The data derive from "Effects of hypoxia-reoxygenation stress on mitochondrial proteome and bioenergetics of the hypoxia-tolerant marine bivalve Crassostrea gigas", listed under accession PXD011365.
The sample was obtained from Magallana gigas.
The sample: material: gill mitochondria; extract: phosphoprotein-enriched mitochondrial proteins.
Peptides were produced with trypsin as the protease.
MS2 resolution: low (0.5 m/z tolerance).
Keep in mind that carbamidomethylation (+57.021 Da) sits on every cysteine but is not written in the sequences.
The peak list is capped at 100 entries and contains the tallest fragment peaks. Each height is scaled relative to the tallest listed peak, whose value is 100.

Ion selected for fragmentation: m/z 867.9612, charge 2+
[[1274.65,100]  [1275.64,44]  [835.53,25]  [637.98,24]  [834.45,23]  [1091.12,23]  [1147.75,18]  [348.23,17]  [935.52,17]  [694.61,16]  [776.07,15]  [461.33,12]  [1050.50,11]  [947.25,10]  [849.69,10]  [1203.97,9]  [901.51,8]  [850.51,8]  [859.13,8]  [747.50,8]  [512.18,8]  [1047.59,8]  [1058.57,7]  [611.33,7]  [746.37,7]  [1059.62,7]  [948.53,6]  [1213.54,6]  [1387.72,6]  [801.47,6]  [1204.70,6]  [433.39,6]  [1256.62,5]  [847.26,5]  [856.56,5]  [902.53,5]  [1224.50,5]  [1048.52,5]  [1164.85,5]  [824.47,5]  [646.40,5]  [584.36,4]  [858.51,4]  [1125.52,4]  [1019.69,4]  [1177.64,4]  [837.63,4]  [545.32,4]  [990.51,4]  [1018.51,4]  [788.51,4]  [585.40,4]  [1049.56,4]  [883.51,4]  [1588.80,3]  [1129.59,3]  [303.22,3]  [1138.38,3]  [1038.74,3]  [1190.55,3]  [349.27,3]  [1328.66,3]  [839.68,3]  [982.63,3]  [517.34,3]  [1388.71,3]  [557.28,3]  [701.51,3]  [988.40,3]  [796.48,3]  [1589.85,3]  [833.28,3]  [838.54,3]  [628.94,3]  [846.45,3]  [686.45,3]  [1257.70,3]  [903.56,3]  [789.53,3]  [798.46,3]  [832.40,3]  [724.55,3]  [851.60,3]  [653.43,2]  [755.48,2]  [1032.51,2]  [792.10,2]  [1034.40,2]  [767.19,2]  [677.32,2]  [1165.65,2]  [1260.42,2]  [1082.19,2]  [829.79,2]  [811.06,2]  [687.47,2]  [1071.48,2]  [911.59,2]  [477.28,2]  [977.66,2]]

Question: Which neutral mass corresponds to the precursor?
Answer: 1733.908 Da, i.e. (m/z − 1.00728) × 2.

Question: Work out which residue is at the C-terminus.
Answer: Lysine [K].

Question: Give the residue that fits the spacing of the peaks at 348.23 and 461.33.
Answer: They sit 113.10 apart, and that matches leucine or isoleucine (L/I) (residue mass 113.08).

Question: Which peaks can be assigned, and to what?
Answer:
1274.65 y11
1275.64 y11 iso1
637.98 y11 2+
834.45 y7
348.23 b3
694.61 y12 2+
776.07 y13 2+
461.33 b4
901.51 b8
747.50 y6
1387.72 y12
433.39 a4
1256.62 y11-H2O
902.53 b8 iso1
646.40 y5
1177.64 y10
788.51 b7
883.51 b8-H2O
1588.80 b14
517.34 y4
1388.71 y12 iso1
1589.85 b14 iso1

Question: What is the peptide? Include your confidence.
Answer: {"ALYLPETLSTEEQLK": "99%"}

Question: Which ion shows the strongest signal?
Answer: Assignment for m/z 1274.65: y11, i.e. the last 11 residues (PETLSTEEQLK), charge 1+.

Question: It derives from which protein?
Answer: Mitochondrial proton/calcium exchanger protein (A0A8W8IU57), residues 425 to 439 (not unique: other genes encoding it, 3).

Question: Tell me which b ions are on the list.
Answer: b3, b4, b7, b8 and b14.

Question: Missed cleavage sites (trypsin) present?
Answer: No, none.